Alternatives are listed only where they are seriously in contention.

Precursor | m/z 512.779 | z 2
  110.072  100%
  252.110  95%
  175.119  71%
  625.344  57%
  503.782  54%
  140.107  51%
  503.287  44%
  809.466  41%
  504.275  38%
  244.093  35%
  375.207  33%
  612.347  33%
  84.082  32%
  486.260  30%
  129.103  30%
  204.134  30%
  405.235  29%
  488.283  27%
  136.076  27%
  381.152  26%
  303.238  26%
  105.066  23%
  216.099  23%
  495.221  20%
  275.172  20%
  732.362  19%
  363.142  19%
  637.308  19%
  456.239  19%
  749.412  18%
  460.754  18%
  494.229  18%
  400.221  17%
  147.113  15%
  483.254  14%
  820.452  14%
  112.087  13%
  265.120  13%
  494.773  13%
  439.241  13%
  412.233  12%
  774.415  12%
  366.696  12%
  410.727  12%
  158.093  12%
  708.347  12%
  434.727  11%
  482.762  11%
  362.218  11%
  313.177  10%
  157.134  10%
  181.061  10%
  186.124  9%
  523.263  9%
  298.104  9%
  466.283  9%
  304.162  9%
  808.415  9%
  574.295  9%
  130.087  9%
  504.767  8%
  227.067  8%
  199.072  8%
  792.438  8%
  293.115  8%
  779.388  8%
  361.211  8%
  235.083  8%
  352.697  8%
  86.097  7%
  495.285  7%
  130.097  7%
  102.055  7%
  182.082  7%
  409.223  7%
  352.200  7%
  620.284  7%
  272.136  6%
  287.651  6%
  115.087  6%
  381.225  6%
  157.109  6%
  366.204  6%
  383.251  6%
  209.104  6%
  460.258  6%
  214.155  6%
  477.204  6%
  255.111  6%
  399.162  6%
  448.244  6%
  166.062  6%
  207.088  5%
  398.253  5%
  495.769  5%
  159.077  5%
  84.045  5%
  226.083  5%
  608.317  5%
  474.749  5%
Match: SQK[+56.0262]HK[+56.0262]ER 90%
Elemental formula: C43H73N15O14
Cleavages seen: 5 of 6
Precursor neutral mass: 1023.543 Da
Residues the ladder does not order: S1-Q2
Assigned peaks: 175.12 [y1] | 304.16 [y2] | 488.28 [y3] | 625.34 [y4] | 313.18 [y4^2] | 809.47 [y5] | 405.24 [y5^2] | 216.10 [b2] | 400.22 [b3] | 157.11 [y1-H2O] | 158.09 [y1-NH3] | 608.32 [y4-NH3] | 792.44 [y5-NH3] | 460.26 [y6-H2O^2] | 460.75 [y6-NH3^2] | 199.07 [b2-NH3] | 352.20 [b5-H2O^2] | 503.78 [prec-H2O^2] | 504.28 [prec-NH3^2] | 84.05 [imm E-H2O] | 102.06 [imm E] | 110.07 [imm H] | 112.09 [imm R-NH3]

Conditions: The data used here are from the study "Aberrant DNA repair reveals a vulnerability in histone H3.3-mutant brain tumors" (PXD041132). The sample is from Homo sapiens. Recorded for this sample: strain: U2OS; material: cells (histone gel bands from total extract). Protein digestion was performed with trypsin. Instrument: Q Exactive HF, HCD.